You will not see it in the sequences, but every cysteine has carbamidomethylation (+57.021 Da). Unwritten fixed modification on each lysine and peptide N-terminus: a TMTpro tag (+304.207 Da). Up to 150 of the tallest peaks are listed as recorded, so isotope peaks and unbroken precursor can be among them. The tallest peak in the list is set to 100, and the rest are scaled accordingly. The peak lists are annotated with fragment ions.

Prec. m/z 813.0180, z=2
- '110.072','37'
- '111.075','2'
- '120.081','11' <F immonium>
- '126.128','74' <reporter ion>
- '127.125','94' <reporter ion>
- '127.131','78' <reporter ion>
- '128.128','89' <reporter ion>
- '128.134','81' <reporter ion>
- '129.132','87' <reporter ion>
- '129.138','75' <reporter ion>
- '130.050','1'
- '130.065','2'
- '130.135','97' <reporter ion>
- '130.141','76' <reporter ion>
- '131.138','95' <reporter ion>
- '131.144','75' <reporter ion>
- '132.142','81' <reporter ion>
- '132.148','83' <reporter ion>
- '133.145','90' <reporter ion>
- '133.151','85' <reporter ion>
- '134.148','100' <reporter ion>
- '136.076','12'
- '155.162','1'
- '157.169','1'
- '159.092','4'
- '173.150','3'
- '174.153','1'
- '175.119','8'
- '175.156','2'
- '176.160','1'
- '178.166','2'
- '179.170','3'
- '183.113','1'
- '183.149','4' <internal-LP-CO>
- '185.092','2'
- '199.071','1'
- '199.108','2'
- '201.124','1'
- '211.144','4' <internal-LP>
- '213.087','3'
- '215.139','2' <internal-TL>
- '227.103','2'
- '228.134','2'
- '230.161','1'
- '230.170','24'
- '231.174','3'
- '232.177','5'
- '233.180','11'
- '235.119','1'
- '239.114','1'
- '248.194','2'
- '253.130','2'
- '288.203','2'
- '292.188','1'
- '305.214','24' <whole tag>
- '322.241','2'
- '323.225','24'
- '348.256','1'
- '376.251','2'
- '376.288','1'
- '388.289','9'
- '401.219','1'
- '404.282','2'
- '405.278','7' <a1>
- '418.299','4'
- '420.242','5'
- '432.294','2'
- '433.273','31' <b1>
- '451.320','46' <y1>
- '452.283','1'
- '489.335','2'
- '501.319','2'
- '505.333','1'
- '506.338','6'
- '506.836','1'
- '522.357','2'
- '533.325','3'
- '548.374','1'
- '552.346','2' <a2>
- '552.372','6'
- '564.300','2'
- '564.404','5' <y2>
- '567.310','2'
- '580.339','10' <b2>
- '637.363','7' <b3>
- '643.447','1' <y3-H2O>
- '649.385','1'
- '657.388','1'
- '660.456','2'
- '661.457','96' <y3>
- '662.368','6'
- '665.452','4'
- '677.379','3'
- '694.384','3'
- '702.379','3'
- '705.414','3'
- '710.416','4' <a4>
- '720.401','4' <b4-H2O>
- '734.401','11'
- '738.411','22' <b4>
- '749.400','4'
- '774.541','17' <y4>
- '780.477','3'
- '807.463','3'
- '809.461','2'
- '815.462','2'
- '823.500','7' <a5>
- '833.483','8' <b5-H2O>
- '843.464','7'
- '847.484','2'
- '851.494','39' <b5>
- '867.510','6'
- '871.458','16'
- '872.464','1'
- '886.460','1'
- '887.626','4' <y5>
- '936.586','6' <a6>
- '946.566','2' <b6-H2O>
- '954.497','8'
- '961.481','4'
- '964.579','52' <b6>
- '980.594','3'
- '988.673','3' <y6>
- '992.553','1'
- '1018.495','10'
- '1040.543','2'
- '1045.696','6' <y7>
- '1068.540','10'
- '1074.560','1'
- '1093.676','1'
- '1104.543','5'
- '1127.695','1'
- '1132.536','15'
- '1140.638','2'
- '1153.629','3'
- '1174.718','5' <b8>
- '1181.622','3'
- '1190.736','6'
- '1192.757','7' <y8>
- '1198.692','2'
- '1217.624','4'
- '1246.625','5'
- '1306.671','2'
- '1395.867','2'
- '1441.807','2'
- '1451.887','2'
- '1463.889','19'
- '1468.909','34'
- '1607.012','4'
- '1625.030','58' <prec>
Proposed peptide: QFGTLLPLK
Est. probability: 99%
Modifications: only the fixed ones
Formula: C65[13C]14H131N13[15N]4O18
Calculated mass: 1624.0209 Da
Error: +0.3 ppm
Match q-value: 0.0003
Source protein: Centromere/kinetochore protein zw10 homolog (ZW10, A0A9F2QU82)
Order taken from the database: none

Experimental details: Species of origin: Python bivittatus. Sample conditions: material: heart ventricle tissue; mixed: pooled feeding timepoints (TMT multiplex). Digest: trypsin. What were the spectra measured on? Q Exactive HF-X. The peak lists were processed by MaxQuant, which moves fragments of known charge to their 1+ m/z.